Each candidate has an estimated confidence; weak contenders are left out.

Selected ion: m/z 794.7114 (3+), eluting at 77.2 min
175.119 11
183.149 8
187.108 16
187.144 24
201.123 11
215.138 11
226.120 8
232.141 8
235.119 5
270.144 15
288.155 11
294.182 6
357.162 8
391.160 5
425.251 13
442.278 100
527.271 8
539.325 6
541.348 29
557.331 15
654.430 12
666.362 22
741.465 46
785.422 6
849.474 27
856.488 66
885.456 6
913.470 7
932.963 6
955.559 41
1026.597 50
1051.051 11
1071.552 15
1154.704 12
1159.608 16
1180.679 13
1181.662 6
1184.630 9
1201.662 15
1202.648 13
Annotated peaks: -
Putative peptide: unknown

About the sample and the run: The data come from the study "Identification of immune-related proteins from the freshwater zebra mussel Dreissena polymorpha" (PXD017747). Species sampled: Dreissena polymorpha. For digestion, trypsin was used. These spectra were measured on Q Exactive HF.